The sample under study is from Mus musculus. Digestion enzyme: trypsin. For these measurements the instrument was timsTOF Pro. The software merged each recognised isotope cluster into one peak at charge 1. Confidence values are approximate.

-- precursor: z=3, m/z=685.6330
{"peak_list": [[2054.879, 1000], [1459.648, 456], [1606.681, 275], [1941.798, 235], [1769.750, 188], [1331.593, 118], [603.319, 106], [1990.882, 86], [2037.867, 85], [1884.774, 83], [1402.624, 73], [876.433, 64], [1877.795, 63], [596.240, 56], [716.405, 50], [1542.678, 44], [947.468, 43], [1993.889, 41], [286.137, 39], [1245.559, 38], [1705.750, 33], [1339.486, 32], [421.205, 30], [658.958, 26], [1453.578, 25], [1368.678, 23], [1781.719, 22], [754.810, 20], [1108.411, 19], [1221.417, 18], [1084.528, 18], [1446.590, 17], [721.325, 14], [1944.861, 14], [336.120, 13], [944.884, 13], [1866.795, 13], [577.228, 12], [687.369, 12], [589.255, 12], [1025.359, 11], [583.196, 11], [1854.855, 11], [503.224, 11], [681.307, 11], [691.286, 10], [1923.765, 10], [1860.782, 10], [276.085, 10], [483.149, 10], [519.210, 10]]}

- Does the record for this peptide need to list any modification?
  Yes, modified as follows: oxidation on M5, carbamidomethylation on C9 and carbamidomethylation on C12.

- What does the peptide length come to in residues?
  19 residues long.

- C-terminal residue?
  It is arginine (R).

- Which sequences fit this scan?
    LGDYM(ox)GASC(cam)HAC(cam)IGGTNVR [99%]

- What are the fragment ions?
  prec	2054.879
y14	1459.648
y15	1606.681
y18	1941.798
y16	1769.750
y12	1331.593
y6	603.319
y17	1884.774
y13	1402.624
y8	876.433
y18-CH4SO	1877.795
b5	596.240
y7	716.405
y15-CH4SO	1542.678
y9	947.468
b3	286.137
y16-CH4SO	1705.750
b12	1339.486
b17	1781.719
b10	1108.411
y10	1084.528
y14-H2O(2+)	721.325
int. GDY	336.120
y18-H2O	1923.765
int. GDYM(ox)	483.149

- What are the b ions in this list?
  b3, b5, b10, b12 and b17.

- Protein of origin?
  Eukaryotic initiation factor 4A-I (Eif4a1, P60843), residues 123 to 141.

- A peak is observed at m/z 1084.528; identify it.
  m/z 1084.528 is due to y10, that is, the last 10 residues (HACIGGTNVR), charge 1+.